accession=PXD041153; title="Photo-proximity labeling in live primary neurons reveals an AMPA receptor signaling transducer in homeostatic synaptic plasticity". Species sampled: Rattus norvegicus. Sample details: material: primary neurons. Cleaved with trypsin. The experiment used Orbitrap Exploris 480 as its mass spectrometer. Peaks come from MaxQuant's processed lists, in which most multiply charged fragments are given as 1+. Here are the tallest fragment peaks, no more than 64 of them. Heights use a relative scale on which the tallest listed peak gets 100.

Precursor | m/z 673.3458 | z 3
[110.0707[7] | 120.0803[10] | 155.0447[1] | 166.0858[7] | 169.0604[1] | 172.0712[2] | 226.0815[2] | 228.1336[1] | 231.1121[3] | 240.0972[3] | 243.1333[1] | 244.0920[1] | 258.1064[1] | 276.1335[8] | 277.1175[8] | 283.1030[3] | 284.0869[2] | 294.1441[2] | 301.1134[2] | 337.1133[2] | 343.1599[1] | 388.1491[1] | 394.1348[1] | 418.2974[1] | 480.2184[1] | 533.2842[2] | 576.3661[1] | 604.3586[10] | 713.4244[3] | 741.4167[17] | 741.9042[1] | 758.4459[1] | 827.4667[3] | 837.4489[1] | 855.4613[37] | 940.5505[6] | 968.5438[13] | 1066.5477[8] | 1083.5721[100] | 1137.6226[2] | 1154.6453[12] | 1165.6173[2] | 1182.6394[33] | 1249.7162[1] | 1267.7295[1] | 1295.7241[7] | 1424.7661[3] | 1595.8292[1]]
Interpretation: [TMTpro]-LGEHNIDVLEGNEQF - 0.99
Modifications: a TMTpro tag on the N-terminus; Error: +3.9 ppm; Share of listed intensity explained: 95%; Bonds covered: 12 of 14; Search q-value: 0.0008; From protein: Trypsin (P00761); Protein positions: 58-72; Taxon: Sus scrofa; Stretches of unproven order: G2-E3, G11-N12
Ion assignments:
[110.0707[7] = Imm-H | 120.0803[10] = Imm-F | 155.0447[1] = ? | 166.0858[7] = y1 | 169.0604[1] = ? | 172.0712[2] = int. GN | 226.0815[2] = int. NE-H2O | 228.1336[1] = int. NI | 231.1121[3] = ? | 240.0972[3] = int. EQ-H2O | 243.1333[1] = int. LE | 244.0920[1] = int. NE | 258.1064[1] = int. EQ | 276.1335[8] = y2-H2O | 277.1175[8] = y2-NH3 | 283.1030[3] = int. EGN-H2O | 284.0869[2] = ? | 294.1441[2] = y2 | 301.1134[2] = int. EGN | 337.1133[2] = ? | 343.1599[1] = int. NID | 388.1491[1] = ? | 394.1348[1] = ? | 418.2974[1] = b1 | 480.2184[1] = int. HNID | 533.2842[2] = b7-H2O(2+) | 576.3661[1] = a3 | 604.3586[10] = b3 | 713.4244[3] = a4 | 741.4167[17] = b4 | 741.9042[1] = ? | 758.4459[1] = ? | 827.4667[3] = a5 | 837.4489[1] = b5-H2O | 855.4613[37] = b5 | 940.5505[6] = a6 | 968.5438[13] = b6 | 1066.5477[8] = b7-NH3 | 1083.5721[100] = b7 | 1137.6226[2] = ? | 1154.6453[12] = a8 | 1165.6173[2] = b8-NH3 | 1182.6394[33] = b8 | 1249.7162[1] = ? | 1267.7295[1] = a9 | 1295.7241[7] = b9 | 1424.7661[3] = b10 | 1595.8292[1] = b12]